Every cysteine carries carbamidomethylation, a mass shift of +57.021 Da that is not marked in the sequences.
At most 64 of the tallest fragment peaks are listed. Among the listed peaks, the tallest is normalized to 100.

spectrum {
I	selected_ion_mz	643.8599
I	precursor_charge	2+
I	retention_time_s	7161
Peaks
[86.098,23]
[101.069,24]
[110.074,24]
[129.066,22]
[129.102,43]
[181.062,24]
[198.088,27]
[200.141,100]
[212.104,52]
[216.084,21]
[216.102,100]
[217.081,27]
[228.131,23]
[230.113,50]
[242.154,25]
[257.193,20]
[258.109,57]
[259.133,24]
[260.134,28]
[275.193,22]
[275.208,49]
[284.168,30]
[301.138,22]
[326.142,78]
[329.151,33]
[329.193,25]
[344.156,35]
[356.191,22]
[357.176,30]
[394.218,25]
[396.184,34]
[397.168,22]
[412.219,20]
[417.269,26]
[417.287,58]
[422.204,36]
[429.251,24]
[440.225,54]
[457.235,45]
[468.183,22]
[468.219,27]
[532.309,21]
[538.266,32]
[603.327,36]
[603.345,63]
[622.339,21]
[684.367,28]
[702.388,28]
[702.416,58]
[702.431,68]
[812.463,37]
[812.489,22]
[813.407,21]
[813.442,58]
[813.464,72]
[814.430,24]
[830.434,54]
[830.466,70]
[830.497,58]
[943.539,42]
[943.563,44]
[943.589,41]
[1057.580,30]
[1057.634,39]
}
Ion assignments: 86.098 is L/I immonium, 101.069 is a2+, 129.066 is b2+, 129.102 is y1-H2O+, 212.104 is b3-H2O+, 230.113 is b3+, 257.193 is y2-H2O+, 258.109 is internal ADA, 275.208 is y2+, 326.142 is b4-H2O+, 329.151 is internal ADAA, 344.156 is b4+, 356.191 is internal NIQ, 357.176 is internal VADA, 417.287 is y4+, 429.251 is a5+, 457.235 is b5+, 532.309 is y5+, 603.345 is y6+, 684.367 is b7+, 702.416 is y7+, 812.463 is y8-H2O+, 813.442 is y8-NH3+, 830.466 is y8+, 943.563 is y9+
Rank 1: GATNIQVADAAKK [near certain, 99%]
Modifications: none | Chemical formula: C54H95N17O19 | Monoisotopic mass: 1285.6990 Da | Cleavages seen: 9 of 12 | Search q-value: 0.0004 | Protein match: LOC398743 protein (upk3a.L, Q75W53) | Location: 64-76 | Protein's organism: Xenopus laevis | Stretches of unproven order: G1-A2

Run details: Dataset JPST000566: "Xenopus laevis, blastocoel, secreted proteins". Material from Xenopus laevis was analysed. Digested with trypsin.